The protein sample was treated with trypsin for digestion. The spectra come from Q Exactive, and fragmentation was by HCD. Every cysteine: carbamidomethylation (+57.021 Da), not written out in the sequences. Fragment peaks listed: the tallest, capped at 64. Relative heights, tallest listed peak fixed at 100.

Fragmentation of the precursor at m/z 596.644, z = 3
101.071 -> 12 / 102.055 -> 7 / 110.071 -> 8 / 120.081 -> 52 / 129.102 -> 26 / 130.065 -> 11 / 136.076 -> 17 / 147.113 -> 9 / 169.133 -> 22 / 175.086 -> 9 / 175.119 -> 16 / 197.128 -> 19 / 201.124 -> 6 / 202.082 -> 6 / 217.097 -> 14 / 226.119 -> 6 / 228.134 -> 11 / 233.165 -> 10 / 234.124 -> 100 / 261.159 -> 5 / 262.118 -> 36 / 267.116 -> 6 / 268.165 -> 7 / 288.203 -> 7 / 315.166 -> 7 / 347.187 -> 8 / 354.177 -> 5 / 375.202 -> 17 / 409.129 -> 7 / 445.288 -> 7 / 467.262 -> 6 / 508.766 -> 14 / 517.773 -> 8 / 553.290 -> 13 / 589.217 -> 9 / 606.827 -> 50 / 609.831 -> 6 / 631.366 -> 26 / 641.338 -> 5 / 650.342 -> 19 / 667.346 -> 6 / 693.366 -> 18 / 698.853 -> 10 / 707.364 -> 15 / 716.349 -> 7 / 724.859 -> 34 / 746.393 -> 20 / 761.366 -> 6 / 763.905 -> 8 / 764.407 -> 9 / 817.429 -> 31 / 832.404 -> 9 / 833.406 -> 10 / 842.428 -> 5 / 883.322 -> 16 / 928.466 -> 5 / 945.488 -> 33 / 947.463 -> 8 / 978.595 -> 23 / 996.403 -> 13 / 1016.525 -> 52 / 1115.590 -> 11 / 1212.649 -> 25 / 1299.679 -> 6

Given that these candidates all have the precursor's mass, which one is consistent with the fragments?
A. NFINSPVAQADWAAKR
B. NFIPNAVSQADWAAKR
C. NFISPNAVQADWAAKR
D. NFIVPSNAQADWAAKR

NFINSPVAQADWAAKR, listed as A. Matching the b and y ions to the spectrum gives 17 for A, 10 for B, 11 for C and 12 for D.

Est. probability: 99%
Peak assignments:
m/z 101.071: immonium Q
m/z 120.081: immonium F
m/z 169.133: internal PV-CO
m/z 175.119: y_1
m/z 197.128: internal PV
m/z 202.082: internal NS
m/z 228.134: internal IN
m/z 233.165: internal FI-CO
m/z 234.124: a_2
m/z 261.159: internal FI
m/z 262.118: b_2
m/z 268.165: internal PVA
m/z 315.166: internal INS
m/z 375.202: b_3
m/z 445.288: y_4
m/z 467.262: internal PVAQA
m/z 508.766: y_9^2
m/z 606.827: y_11^2
m/z 631.366: y_5
m/z 641.338: y_12-H2O^2
m/z 650.342: y_12^2
m/z 698.853: y_13-NH3^2
m/z 707.364: y_13^2
m/z 746.393: y_6
m/z 763.905: y_14^2
m/z 764.407: y_14^2 13C
m/z 817.429: y_7
m/z 928.466: y_8-NH3
m/z 945.488: y_8
m/z 1016.525: y_9
m/z 1115.590: y_10
m/z 1212.649: y_11
m/z 1299.679: y_12